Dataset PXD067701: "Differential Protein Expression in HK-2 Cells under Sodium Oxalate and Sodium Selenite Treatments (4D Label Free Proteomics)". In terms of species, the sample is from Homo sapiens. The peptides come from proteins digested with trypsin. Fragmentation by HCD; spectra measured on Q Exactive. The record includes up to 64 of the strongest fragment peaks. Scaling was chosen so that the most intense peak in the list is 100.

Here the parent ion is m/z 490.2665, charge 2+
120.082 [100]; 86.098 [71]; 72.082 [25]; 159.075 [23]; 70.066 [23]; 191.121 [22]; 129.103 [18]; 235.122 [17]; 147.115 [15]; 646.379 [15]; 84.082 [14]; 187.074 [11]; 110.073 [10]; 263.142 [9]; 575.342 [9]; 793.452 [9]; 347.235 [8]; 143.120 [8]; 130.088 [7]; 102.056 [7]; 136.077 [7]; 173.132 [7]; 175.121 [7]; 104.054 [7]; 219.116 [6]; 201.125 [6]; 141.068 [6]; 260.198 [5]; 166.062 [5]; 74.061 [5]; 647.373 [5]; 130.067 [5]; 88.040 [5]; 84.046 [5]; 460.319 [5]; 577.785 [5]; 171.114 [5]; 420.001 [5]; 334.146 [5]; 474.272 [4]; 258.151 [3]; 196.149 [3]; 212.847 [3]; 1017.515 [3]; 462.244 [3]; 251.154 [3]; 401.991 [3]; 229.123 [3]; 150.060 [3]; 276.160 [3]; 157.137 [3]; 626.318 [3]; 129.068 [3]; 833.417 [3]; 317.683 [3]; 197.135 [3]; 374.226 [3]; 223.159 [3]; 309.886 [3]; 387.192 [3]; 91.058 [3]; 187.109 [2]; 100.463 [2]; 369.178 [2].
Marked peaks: {"147.115": "y1", "260.198": "y2", "347.235": "y3", "460.319": "y4", "575.342": "y5", "646.379": "y6", "793.452": "y7", "187.074": "b2", "334.146": "b3", "833.417": "b8", "129.103": "y1-H2O", "130.088": "y1-NH3", "88.040": "a1", "159.075": "a2", "173.132": "int(LS-CO)", "191.121": "int(AF-CO)", "201.125": "int(LS)", "219.116": "int(AF)", "229.123": "int(DL)", "387.192": "int(ADLS)", "84.082": "K-NH3 immonium", "86.098": "L/I immonium", "120.082": "F immonium"}
Call: DAFADLSLK (near certain, 99%)
PTMs: none | Molecular formula: C44H70N10O15 | Error: +16.6 ppm | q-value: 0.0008 | Peptide ends: one end was not made by the enzyme | Order not fixed by the main ion series: D1-A2